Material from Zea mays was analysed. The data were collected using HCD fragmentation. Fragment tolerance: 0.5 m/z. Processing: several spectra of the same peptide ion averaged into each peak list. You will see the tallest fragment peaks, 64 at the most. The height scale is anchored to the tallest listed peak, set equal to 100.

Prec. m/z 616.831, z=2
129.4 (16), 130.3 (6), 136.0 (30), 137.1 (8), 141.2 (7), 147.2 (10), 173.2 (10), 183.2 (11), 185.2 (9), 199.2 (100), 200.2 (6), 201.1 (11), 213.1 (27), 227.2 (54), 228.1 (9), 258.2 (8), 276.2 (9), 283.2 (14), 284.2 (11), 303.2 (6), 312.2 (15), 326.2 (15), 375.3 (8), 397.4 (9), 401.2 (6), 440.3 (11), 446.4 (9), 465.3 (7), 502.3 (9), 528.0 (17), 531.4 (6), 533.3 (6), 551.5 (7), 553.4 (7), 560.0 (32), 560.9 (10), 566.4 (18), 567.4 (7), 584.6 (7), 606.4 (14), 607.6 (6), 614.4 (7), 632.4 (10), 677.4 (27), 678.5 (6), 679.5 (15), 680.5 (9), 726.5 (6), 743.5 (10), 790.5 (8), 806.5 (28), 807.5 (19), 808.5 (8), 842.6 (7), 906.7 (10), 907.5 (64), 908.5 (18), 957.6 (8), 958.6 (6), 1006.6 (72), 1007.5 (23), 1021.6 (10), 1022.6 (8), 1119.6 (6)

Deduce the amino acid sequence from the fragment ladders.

With a charge of 2+, the precursor at m/z 616.831 amounts to 1231.647 Da as a neutral molecule.

y ions, from the C-terminus, starting at water plus a proton (19.018):
y1 147.2: +128.2 = K/Q
y2 276.2: +129.0 = E
y3 375.3: +99.1 = V
y4 446.4: +71.1 = A
y ion 606.4: +160.0 = perhaps C + G (order unknown)
y ion 677.4: +71.0 = A
y ion 806.5: +129.1 = E
y ion 907.5: +101.0 = T
y ion 1006.6: +99.1 = V
y ion 1119.6: +113.0 = L/I
From the final y ion to the whole peptide (MH+): 113.1 = L/I

From the N-terminus, the b series, with one proton (1.007) as its origin:
b2 227.2: +226.2 = perhaps E + P, or L/I + L/I (order unknown)
b3 326.2: +99.0 = V
b ion 957.6: +631.4 = a stretch that the mass alone does not identify
From the final b ion to the whole peptide (MH+ minus water): 257.0 = perhaps A + W, or E + K/Q, or R + T (order unknown)

Together the steps give LLVTEA<gap 160.0>AVE(K/Q), with each open stretch written as its mass. L = Leu or Ile.

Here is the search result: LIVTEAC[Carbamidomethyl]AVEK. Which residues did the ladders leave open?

160.0 Da is C[Carbamidomethyl], whose residues add up to 160.031.
Whole peptide: calculated 1231.648 Da, measured 1231.647.

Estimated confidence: 0.99
Assignments: 147.2 y1, 276.2 y2, 375.3 y3, 446.4 y4, 606.4 y5, 677.4 y6, 806.5 y7, 907.5 y8, 1006.6 y9, 1119.6 y10, 227.2 b2, 326.2 b3, 957.6 b9, 258.2 y2-H2O, 551.5 y10-H2O^2, 199.2 a2, 678.5 y6 13C, 807.5 y7 13C, 908.5 y8 13C, 958.6 b9 13C, 1007.5 y9 13C